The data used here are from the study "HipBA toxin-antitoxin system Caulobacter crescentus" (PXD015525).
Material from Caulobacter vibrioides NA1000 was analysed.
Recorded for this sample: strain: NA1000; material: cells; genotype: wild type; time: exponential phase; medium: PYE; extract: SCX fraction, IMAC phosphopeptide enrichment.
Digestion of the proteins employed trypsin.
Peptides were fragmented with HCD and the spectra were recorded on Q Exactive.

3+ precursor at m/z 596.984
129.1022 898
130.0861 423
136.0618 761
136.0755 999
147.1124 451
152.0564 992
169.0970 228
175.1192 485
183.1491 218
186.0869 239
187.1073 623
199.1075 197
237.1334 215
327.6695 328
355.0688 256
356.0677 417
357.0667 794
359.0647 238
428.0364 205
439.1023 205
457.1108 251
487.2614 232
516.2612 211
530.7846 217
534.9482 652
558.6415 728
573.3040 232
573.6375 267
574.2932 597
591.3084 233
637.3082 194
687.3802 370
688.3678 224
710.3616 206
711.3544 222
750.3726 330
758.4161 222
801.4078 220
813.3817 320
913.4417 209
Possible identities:
- DRRPELYTALSSGRPA (prob. 0.90)
Mods: none
Calculated mass: 1787.9278 Da
Bond coverage: 7 of 15
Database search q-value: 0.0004
Protein's organism: Caulobacter vibrioides
Observed mass: 1787.930 Da
Order not fixed by the main ion series: R2-E5, L6-T8, S12-R14, P15-A16
Matched peaks: y2 = 187.1073 | y5 = 487.2614 | y6 = 574.2932 | y7 = 687.3802 | y8 = 758.4161 | y15+++ = 558.6415 | b5++ = 327.6695 | b8++ = 516.2612 | y2-H2O = 169.0970 | b5-NH3 = 637.3082 | b7-NH3 = 913.4417 | precursor-NH3+++ = 591.3084 | Imm-Y = 136.0755